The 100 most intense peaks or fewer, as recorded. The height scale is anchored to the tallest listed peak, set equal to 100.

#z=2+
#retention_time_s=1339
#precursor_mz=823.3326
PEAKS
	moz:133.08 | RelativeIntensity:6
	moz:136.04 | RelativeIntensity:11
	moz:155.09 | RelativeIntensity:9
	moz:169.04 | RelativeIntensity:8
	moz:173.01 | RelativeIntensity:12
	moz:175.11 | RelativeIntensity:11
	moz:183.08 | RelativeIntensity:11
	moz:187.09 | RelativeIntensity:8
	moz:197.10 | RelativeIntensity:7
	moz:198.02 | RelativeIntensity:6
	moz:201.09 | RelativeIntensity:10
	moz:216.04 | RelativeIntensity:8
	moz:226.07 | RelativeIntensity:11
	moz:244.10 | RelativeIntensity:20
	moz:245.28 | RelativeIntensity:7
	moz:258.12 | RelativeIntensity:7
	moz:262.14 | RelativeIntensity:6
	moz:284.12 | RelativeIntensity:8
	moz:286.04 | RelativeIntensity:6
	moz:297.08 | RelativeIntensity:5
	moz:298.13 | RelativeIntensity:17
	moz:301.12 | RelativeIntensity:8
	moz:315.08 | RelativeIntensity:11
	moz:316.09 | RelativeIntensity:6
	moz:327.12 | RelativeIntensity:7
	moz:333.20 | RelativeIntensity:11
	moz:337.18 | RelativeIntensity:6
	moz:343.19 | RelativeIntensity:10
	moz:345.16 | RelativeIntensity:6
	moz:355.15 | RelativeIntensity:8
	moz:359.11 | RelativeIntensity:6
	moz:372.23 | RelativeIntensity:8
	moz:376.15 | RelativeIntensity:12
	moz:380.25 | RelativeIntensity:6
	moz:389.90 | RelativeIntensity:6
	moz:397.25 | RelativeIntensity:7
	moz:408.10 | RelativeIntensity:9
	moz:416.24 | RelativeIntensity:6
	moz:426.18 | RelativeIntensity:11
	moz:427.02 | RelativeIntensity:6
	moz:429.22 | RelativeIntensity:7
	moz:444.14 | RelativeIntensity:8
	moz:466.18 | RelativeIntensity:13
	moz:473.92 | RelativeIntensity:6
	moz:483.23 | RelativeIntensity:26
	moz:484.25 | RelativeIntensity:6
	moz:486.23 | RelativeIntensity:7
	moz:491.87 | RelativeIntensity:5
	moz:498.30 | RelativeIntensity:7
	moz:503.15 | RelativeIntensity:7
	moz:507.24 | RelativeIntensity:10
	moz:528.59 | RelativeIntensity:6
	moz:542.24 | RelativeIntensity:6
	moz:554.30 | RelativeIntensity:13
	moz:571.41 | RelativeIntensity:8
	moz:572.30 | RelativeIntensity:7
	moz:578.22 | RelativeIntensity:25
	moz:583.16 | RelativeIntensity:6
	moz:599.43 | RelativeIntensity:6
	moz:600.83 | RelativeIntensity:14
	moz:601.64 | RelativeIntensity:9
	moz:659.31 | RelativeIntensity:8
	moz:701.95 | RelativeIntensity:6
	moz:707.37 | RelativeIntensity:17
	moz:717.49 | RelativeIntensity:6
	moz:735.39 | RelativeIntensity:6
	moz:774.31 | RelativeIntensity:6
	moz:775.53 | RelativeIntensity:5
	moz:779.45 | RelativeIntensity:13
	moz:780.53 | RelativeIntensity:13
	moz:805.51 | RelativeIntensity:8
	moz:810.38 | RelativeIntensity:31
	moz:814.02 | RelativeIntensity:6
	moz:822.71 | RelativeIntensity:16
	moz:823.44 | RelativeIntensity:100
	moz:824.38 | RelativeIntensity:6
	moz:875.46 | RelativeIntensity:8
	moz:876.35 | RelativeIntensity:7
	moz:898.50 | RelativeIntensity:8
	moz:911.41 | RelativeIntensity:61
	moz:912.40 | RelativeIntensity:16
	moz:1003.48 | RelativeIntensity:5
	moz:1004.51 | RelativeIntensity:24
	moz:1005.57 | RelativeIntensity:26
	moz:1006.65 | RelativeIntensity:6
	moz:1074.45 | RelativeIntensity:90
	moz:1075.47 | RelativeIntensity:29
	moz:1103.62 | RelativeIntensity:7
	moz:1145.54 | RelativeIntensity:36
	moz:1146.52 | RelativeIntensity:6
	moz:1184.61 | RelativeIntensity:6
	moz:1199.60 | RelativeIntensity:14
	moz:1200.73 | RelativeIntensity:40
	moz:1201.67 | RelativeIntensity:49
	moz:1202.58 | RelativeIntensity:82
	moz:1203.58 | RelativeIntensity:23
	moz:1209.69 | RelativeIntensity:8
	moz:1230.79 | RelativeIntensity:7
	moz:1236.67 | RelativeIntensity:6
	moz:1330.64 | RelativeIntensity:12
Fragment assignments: y1+ +R at 175.11, y2+ +S at 262.14, y3+ +N at 376.15, y4+ +M at 507.24, y5+ +A at 578.22, y6+ +E at 707.37, y7+ +C at 810.38, y8+ +T at 911.41, y9+ +Y at 1074.45, y10+ +A at 1145.54, y11+ +G at 1202.58, y12+ +Q at 1330.64, b2+ +EA at 201.09, b4+ +DQ at 444.14, b6+ +GA at 572.30, b7+ +Y at 735.39, y11-H2O+ at 1184.61, b2-H2O+ at 183.08, b3-H2O+ at 298.13, b4-H2O+ at 426.18, b5-H2O+ at 483.23, b6-H2O+ at 554.30, a4+ at 416.24, imm(Y) at 136.04, y8+ isotope at 912.40, y9+ isotope at 1075.47, y10+ isotope at 1146.52, y11+ isotope at 1203.58
Best candidate: EADQGAYTCEAMNSR [confident]
Formula: C64H100N20O27S2 | Theoretical neutral mass: 1644.6508 Da | Precursor error: -0.1 ppm | Intensity explained: 44% | Protein match: Basement membrane-specific heparan sulfate proteoglycan core protein (Hspg2, Q05793) | Position in protein: 471-485 | Stretches of unproven order: E1-A2

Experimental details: Derived from Mus musculus. Protease for the digest: trypsin. Which instrument and fragmentation? Orbitrap Fusion Lumos and HCD. Low-resolution MS/MS; allow 0.5 m/z on fragment masses.